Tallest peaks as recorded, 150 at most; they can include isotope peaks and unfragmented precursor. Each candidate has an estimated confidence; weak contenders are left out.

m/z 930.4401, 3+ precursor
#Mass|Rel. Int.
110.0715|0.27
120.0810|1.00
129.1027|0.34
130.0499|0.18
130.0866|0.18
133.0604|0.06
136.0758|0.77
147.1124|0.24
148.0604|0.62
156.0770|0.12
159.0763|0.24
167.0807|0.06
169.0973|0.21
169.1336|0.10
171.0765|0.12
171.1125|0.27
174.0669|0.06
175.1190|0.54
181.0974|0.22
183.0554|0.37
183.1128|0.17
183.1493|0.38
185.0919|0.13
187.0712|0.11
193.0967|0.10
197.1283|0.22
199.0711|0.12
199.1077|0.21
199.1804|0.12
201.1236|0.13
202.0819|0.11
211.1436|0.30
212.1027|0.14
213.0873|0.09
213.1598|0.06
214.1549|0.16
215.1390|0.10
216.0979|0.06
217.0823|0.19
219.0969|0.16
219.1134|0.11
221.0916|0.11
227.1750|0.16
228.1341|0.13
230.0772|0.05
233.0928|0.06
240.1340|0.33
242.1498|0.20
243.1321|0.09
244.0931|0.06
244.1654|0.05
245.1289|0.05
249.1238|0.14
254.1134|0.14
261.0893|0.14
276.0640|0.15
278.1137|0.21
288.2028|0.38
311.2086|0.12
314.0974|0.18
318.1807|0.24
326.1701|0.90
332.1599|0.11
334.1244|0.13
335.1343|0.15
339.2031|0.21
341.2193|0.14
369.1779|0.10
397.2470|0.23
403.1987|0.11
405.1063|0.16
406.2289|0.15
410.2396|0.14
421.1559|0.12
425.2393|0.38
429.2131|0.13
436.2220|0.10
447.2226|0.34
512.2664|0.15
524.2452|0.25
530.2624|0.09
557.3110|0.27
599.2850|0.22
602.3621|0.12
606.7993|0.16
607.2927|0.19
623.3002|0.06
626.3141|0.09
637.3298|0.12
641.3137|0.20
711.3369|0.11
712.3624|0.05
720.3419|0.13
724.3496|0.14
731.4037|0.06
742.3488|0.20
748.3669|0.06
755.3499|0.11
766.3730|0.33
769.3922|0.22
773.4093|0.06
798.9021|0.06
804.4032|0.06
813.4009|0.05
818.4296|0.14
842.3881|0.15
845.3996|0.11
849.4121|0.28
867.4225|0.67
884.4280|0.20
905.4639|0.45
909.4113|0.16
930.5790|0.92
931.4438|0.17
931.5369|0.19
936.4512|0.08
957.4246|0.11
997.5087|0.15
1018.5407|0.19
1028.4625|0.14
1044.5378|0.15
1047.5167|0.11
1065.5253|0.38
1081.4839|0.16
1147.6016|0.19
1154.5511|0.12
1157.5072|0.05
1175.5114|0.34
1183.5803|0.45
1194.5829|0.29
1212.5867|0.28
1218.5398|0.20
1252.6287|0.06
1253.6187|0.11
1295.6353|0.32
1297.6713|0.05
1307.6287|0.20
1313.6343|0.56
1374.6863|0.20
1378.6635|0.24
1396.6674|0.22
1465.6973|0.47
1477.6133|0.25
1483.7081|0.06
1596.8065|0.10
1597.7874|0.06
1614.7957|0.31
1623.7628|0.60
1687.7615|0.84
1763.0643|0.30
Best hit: KHEELETPTFTTSIPIDVSENSN[Deamidated]AE, probability 0.95
Modified residues: deamidation on N23
Elemental formula: C119H185N29O48
Monoisotopic mass: 2788.2927 Da
Precursor mass error: +2.1 ppm
Backbone bonds with an ion: 12 of 24
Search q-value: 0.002
Neutral mass: 2788.298 Da
Fragment assignments: 148.0604 [y1] | 219.0969 [y2] | 334.1244 [y3] | 421.1559 [y4] | 1175.5114 [y11] | 524.2452 [b4] | 637.3298 [b5] | 766.3730 [b6] | 867.4225 [b7] | 1065.5253 [b9] | 1212.5867 [b10] | 606.7993 [b10++] | 1313.6343 [b11] | 1614.7957 [b14] | 130.0499 [y1-H2O] | 1157.5072 [y11-H2O] | 254.1134 [b4-NH3++] | 748.3669 [b6-H2O] | 849.4121 [b7-H2O] | 1047.5167 [b9-H2O] | 1194.5829 [b10-H2O] | 1295.6353 [b11-H2O] | 1396.6674 [b12-H2O] | 1483.7081 [b13-H2O] | 742.3488 [b13-H2O++] | 1596.8065 [b14-H2O] | 1597.7874 [b14-NH3] | 798.9021 [b14-H2O++] | 326.1701 [int. PID] | 425.2393 [int. PIDV] | 447.2226 [int. TPTF] | 641.3137 [int. PIDVSE] | 110.0715 [Imm-H] | 120.0810 [Imm-F]

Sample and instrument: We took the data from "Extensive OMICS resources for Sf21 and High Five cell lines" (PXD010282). The study's record names Spodoptera frugiperda and Trichoplusia ni. Experimental condition: strain: Sf21; material: cells; extract: tryptic peptides, high pH reversed-phase prefractionated; method: MaxQuant Andromeda peak list, HCD FTMS. The enzyme used for digestion was trypsin. The peak lists were processed by MaxQuant, which moves fragments of known charge to their 1+ m/z.